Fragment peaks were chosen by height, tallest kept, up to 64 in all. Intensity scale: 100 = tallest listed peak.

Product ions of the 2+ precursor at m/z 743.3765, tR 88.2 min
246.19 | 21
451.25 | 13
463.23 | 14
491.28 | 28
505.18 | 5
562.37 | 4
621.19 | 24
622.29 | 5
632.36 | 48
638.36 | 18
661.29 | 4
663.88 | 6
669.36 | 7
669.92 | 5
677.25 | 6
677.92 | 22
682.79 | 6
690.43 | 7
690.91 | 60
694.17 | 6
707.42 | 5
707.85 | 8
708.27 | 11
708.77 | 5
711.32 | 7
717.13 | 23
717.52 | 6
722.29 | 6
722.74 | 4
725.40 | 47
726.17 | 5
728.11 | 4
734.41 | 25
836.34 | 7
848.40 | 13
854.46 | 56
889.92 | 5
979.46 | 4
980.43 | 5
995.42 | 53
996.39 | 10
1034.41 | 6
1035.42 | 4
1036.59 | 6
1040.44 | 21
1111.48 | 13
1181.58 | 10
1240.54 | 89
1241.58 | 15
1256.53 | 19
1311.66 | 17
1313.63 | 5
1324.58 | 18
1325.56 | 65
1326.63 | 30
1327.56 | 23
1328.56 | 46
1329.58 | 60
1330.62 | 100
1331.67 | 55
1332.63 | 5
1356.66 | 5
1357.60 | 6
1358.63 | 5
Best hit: [TMTpro]-WFSEWAEAR
Confidence: 99%
Monoisotopic mass: 1484.7373 Da
Precursor mass error: +0.8 ppm
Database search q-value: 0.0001
Source protein: Alpha-N-acetylglucosaminidase (KY5_6565c, A0A291QJF1)
Protein's organism: Streptomyces formicae
Neutral mass: 1484.738 Da
Peak identities:
246.19: y2
463.23: a1
491.28: b1
632.36: y5
638.36: b2
707.42: b3-H2O
725.40: b3
734.41: p-H2O 2+
836.34: b4-H2O
848.40: y7
854.46: b4
995.42: y8
996.39: y8 M+1
1040.44: b5
1111.48: b6
1240.54: b7
1241.58: b7 M+1
1311.66: b8

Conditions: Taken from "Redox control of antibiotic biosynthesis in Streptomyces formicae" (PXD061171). Organism: Streptomyces formicae. Experimental condition: material: whole-cell biomass; medium: SFM agar; time: 5 days growth. Digestion enzyme: trypsin. Precursors were fragmented using CID; instrument: Orbitrap Eclipse. Expect fragment mass errors of up to 0.5 m/z.